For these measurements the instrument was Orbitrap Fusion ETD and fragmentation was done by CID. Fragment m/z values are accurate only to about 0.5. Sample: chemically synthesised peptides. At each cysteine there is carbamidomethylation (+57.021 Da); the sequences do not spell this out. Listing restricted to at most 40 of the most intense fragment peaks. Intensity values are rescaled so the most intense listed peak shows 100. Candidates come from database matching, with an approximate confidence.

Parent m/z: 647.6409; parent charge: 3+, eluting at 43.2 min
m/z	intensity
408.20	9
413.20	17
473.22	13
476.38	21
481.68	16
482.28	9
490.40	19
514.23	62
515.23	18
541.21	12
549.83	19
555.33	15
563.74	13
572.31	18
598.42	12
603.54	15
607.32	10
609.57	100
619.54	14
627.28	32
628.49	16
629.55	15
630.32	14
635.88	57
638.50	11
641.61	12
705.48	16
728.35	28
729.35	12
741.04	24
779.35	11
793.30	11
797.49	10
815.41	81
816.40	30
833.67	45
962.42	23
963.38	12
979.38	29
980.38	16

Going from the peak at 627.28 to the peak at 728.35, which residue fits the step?
Between the peaks lies a gap of 101.07, matching threonine (T), for which the residue mass is 101.05.

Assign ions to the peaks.
413.20 y3 +THR
514.23 y4 +T
627.28 y5 +L
728.35 y6 +T
815.41 y7 +S
408.20 y7^2
962.42 y8 +F
741.04 y12^2
833.67 y14^2 +GK
609.57 y15^3 +C
793.30 b7
979.38 b8 +W
490.40 b8^2
563.74 b9^2 +F
607.32 b10^2 +S
705.48 y11^2 or b12-H2O^2
641.61 parent-H2O^3
515.23 y4 isotope
729.35 y6 isotope
816.40 y7 isotope
963.38 y8 isotope
980.38 b8 isotope

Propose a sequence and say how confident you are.
* DCGKAFNWFSTLTTHR (very strong)

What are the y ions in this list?
y3, y4, y5, y6, y7, y8, y12, y14 and y15.

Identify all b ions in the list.
b7, b8, b9 and b10.